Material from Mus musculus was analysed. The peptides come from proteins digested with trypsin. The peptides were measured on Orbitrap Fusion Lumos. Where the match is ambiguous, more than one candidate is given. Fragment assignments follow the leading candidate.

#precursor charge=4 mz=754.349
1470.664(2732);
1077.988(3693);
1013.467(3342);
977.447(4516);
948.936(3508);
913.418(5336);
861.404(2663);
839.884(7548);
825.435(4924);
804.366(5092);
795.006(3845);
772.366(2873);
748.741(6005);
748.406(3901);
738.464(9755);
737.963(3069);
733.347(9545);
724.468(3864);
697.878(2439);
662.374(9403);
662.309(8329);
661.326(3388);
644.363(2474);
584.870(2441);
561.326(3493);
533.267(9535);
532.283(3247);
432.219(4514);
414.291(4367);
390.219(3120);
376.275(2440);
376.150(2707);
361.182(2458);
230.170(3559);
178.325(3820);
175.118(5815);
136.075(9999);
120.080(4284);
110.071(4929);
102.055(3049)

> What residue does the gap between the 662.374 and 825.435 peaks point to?
Measured gap 163.061 versus residue mass 163.063: a match to tyrosine (Y).

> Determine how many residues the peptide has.
The peptide has 25 residues.

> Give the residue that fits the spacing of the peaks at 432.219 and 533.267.
The step is 101.048; threonine (T) has residue mass 101.048 and matches it.

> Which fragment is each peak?
| m/z | ion |
|---|---|
| 102.06 | immonium E |
| 110.07 | immonium H |
| 120.08 | immonium F |
| 136.08 | immonium Y |
| 175.12 | y1 |
| 230.17 | whole tag |
| 361.18 | y3 |
| 414.29 | b2 |
| 432.22 | y4 |
| 533.27 | y5 |
| 561.33 | b3 |
| 644.36 | b4-H2O |
| 662.31 | y6 |
| 662.37 | b4 |
| 733.35 | y7 |
| 804.37 | b11^2+ |
| 825.44 | b5 |
| 839.88 | b12^2+ |
| 861.40 | y8 |
| 913.42 | b13^2+ |
| 948.94 | b14^2+ |
| 977.45 | b15^2+ |
| 1470.66 | b10 |

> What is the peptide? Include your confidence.
[TMT6plex]-AIM[Oxidation]TYVSC[Methylthio]FYHAFAGAEQAETAAN[Deamidated]R (98%)

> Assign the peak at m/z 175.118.
The peak at m/z 175.118 is y1: the last residue (R), charge 1+.

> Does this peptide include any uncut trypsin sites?
None were missed.